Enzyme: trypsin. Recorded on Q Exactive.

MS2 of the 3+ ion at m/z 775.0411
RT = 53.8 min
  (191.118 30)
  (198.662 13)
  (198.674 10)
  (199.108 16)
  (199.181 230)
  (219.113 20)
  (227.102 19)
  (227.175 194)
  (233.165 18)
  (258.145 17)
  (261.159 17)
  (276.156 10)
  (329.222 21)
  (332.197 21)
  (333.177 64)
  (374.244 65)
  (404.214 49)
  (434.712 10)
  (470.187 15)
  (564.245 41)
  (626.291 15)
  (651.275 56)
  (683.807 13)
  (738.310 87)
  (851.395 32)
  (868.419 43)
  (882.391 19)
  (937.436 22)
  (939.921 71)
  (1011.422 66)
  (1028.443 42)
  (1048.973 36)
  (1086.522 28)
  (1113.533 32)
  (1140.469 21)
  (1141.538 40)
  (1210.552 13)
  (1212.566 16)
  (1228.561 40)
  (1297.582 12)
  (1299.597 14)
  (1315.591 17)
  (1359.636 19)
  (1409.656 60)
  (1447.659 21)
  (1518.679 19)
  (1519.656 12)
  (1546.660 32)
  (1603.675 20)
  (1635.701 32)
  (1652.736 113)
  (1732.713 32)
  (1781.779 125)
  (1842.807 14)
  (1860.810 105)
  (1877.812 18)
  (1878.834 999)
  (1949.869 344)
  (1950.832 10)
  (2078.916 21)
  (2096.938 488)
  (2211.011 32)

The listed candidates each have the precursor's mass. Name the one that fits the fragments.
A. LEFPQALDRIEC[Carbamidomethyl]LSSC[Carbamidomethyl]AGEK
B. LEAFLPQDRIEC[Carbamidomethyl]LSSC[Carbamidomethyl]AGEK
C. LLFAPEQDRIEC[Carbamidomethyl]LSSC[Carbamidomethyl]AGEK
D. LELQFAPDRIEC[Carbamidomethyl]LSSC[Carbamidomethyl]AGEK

LLFAPEQDRIEC[Carbamidomethyl]LSSC[Carbamidomethyl]AGEK, candidate C. Matched ions (b and y): 10 for A, 11 for B, 19 for C and 10 for D.

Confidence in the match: confident
Annotation: 276.16 y2; 333.18 y3; 404.21 y4; 564.25 y5; 651.28 y6; 738.31 y7; 851.40 y8; 1011.42 y9; 1140.47 y10; 1409.66 y12; 1652.74 y14; 1781.78 y15; 1878.83 y16; 939.92 y16++; 1949.87 y17; 2096.94 y18; 1048.97 y18++; 227.18 b2; 374.24 b3; 258.15 y2-H2O; 1635.70 y14-NH3; 882.39 y15-H2O++; 1860.81 y16-H2O; 2078.92 y18-H2O; 199.18 a2; 191.12 int(FA-CO); 199.11 int(PE-CO); 219.11 int(FA); 227.10 int(PE); 233.17 int(LF-CO); 261.16 int(LF); 332.20 int(LFA); 470.19 int(PEQD); 626.29 int(PEQDR)